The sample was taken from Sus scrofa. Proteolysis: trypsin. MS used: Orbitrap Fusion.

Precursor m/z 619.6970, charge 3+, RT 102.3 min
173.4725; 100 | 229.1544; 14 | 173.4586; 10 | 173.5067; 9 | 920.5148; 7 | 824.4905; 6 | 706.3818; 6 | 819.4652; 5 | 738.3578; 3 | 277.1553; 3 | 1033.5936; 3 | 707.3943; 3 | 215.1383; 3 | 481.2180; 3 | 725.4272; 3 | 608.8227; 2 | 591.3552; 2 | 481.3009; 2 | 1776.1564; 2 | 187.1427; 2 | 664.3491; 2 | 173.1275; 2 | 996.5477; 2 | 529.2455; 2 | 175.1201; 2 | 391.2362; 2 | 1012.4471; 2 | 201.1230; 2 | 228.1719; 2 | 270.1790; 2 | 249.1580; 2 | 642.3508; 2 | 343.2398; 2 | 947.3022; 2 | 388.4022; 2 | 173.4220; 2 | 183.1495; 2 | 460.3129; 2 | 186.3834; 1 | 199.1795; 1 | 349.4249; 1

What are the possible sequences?
VKIPEGTVLTLDMLTVK, secure

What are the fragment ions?
228.1719 b2
229.1544 y2-NH3
460.3129 y4
591.3552 y5
706.3818 y6
725.4272 b7
819.4652 y7
824.4905 b8
920.5148 y8
1033.5936 y9

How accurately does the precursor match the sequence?
Using the theoretical m/z of 619.6970, one obtains an error of -0.1 ppm.